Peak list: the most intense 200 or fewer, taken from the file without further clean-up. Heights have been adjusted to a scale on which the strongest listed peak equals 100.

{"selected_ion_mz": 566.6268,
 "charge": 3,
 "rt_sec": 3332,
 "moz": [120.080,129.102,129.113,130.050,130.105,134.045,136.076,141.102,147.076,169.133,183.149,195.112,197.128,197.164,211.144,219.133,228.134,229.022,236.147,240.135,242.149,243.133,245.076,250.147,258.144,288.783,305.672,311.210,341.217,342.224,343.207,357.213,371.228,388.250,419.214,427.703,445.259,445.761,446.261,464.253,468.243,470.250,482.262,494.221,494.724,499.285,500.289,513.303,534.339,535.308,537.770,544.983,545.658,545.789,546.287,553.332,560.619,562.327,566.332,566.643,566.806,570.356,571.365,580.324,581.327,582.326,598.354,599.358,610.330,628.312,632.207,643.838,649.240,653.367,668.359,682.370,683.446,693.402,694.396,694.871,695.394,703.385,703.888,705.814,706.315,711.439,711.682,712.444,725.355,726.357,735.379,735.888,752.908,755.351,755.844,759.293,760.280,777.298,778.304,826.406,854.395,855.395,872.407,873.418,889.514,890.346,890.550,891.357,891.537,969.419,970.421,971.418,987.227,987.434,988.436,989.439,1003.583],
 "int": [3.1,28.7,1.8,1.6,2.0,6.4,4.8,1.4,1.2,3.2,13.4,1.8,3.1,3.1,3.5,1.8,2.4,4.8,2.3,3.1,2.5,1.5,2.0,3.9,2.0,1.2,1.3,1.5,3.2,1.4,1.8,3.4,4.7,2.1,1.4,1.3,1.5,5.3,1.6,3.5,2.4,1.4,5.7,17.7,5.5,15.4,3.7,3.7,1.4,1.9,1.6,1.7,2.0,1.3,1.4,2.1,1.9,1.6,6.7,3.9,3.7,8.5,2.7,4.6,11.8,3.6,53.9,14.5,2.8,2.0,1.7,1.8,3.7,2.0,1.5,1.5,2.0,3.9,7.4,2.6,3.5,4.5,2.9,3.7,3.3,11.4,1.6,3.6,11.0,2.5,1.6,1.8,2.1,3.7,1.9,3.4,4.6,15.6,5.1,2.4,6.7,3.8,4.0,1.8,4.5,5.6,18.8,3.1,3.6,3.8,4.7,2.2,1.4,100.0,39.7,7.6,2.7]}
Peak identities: immonium R 129.113, y1 134.045, IP-CO internal 183.149, IP internal 211.144, QV internal 228.134, b2-H2O 240.135, IQ internal 242.149, EI internal 243.133, y2-H2O 245.076, b4++ 250.147, b2 258.144, IQV internal 341.217, b3 371.228, b4-NH3 482.262, y8++ 494.221, y8++ M+1 494.724, b4 499.285, b4 M+1 500.289, prec-H2O+++ 560.619, a5 570.356, b5-NH3 581.327, b5-NH3 M+1 582.326, b5 598.354, b5 M+1 599.358, PLQRD internal 610.330, y5 649.240, a6 683.446, b6 711.439, b6 M+1 712.444, PLQRDD internal 725.355, PLQRDD internal M+1 726.357, y6-H2O 759.293, y6-NH3 760.280, y6 777.298, y6 M+1 778.304, y8-H2O 969.419, y8-H2O M+1 970.421, y8-H2O M+2 971.418, y8 987.434, y8 M+1 988.436, y8 M+2 989.439
Peptide: KEIQVIPLQRDDED (0.99)
Mods: none; Calculated mass: 1696.8632 Da; Backbone bonds with an ion: 8 of 13; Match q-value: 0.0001; Measured neutral mass: 1696.859 Da; Order not fixed by the main ion series: K1-E2, P7-L8, R10-E13

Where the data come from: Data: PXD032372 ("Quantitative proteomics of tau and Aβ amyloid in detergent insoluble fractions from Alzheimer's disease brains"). Organism of origin: Homo sapiens. Conditions of this sample: material: frontal cortex; clinical group: Alzheimer's disease. Cleavage enzyme: Lys-N. Recorded with HCD fragmentation (instrument: Orbitrap Eclipse).